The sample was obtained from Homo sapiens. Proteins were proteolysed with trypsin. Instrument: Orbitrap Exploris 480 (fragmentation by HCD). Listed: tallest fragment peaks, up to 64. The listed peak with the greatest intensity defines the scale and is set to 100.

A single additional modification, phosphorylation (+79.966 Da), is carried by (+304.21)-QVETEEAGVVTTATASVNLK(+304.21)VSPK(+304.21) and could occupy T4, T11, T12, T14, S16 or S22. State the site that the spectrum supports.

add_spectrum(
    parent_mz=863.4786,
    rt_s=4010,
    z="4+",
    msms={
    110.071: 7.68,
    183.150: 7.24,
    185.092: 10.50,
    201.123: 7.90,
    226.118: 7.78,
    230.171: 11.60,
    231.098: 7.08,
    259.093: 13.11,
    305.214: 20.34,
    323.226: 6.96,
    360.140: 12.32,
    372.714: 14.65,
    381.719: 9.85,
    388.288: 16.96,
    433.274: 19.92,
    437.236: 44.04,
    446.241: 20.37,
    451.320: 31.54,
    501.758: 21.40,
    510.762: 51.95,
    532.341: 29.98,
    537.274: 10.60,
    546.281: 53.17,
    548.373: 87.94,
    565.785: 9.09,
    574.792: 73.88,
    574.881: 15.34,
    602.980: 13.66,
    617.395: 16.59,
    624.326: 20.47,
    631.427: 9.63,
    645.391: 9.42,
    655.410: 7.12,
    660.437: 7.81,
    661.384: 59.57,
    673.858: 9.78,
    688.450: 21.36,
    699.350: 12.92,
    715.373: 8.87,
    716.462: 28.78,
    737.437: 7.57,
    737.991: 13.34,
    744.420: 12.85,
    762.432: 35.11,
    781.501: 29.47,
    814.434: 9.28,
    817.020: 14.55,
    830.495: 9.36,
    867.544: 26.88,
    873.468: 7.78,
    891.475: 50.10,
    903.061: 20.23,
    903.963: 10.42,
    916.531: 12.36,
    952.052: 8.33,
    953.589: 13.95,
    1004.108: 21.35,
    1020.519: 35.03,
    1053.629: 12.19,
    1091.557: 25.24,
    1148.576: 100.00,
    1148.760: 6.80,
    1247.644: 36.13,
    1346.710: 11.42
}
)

S22, not S16, is consistent with y3 at 715.373, y7^2 at 737.437 and y4 at 814.434. Looking at y3 at 715.373, y4 at 814.434 and y9^2 at 830.495, the match is with S22, not with T14. There is a fit between y4 at 814.434, y9^2 at 830.495 and y11^2 at 916.531 and S22, and none between y4 at 814.434, y9^2 at 830.495 and y11^2 at 916.531 and T12. Modification site S22, peptide (+304.21)-QVETEEAGVVTTATASVNLK(+304.21)VS(+79.97)PK(+304.21).

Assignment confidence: 99%
Peak identities: internal VT = 201.123 | internal ET = 231.098 | internal EE = 259.093 | cleaved tag = 305.214 | internal ETE = 360.140 | b1 = 433.274 | y1 = 451.320 | b2 = 532.341 | y2 = 548.373 | y5-H3PO4^2 = 574.881 | y3-H3PO4 = 617.395 | y6-H3PO4^2 = 631.427 | internal NLK(+304.21) = 660.437 | b3 = 661.384 | y7-H3PO4^2 = 688.450 | y3 = 715.373 | y4-H3PO4 = 716.462 | y7^2 = 737.437 | y8-H3PO4^2 = 737.991 | b4-H2O = 744.420 | b4 = 762.432 | y9-H3PO4^2 = 781.501 | y4 = 814.434 | y10-H3PO4^2 = 817.020 | y9^2 = 830.495 | y11-H3PO4^2 = 867.544 | b5-H2O = 873.468 | b5 = 891.475 | y12-H3PO4^2 = 903.061 | y11^2 = 916.531 | y12^2 = 952.052 | y13-H3PO4^2 = 953.589 | y14-H3PO4^2 = 1004.108 | b6 = 1020.519 | b7 = 1091.557 | b8 = 1148.576 | y5-H3PO4 = 1148.760 | b9 = 1247.644 | b10 = 1346.710